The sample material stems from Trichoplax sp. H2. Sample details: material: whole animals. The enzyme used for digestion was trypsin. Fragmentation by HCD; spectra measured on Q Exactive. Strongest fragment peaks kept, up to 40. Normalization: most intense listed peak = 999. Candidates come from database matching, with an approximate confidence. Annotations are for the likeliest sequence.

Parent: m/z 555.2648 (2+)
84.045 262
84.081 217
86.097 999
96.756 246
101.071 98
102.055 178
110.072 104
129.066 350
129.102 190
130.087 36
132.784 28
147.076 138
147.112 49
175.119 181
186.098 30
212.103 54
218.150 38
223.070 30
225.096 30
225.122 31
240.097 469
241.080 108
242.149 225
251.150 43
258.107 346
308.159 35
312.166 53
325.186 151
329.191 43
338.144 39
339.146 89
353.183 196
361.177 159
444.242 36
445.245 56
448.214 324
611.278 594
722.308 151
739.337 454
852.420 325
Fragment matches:
* 86.10 = immonium L/I
* 611.28 = y5
* 240.10 = b2-H2O
* 739.34 = y6
* 258.11 = b2
* 852.42 = y7
* 448.21 = y4
* 84.05 = immonium E-H2O
* 242.15 = internal QI
* 353.18 = b3-H2O
* 175.12 = y1
* 102.06 = a1
* 722.31 = y6-NH3
* 241.08 = b2-NH3
* 101.07 = immonium Q
Peptide call: EQIQYSGER
Match confidence: 99%
Monoisotopic mass: 1108.5149 Da; Precursor mass error: +0.1 ppm; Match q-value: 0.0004; Source protein: Protein disulfide-isomerase (TRIADDRAFT_52862, B3RMN2); Residues whose order the peaks leave open: E1-Q2, S6-E8